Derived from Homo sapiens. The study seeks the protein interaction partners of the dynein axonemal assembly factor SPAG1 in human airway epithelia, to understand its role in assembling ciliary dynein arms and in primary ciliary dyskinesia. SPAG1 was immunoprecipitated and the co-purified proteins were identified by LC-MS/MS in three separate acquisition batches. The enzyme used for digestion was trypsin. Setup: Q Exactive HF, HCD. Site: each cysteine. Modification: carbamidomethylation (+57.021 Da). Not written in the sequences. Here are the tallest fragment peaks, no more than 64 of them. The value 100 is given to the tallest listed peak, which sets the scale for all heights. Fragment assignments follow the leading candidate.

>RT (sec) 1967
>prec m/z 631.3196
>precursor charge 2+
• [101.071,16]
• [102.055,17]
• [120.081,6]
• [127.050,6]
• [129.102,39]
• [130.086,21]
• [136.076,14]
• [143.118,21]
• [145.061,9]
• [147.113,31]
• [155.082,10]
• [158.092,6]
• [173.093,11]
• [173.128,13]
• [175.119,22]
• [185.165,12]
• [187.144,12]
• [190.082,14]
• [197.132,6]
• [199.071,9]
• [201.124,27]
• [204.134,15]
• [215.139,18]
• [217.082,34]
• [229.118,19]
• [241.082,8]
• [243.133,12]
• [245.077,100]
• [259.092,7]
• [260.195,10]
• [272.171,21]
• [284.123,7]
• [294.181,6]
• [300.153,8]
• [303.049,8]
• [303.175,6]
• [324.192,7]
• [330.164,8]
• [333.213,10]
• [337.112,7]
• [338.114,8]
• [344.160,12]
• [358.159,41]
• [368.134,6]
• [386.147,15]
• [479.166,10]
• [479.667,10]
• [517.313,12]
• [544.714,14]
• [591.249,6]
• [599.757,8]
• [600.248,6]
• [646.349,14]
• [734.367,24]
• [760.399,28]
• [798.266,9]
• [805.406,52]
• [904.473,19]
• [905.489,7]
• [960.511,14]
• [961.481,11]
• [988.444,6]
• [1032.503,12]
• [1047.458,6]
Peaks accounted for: 147.113: y1 +K, 333.213: y3 +SV, 734.367: y7, 805.406: y8 +A, 904.473: y9 +V, 245.077: b2 +DE, 358.159: b3 +L, 129.102: y1-H2O, 130.086: y1-NH3, 217.082: a2, 330.164: a3, 101.071: imm. Q, 102.055: imm. E
Best match: DELVAGSQESVK
Certainty: 99%
Modified residues: none
Matched intensity: 42%
Cleavages seen: 6 of 11
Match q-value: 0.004
Protein's organism: Homo sapiens
Measured neutral mass: 1260.625 Da
Stretches of unproven order: D1-E2, G6-E9, S10-V11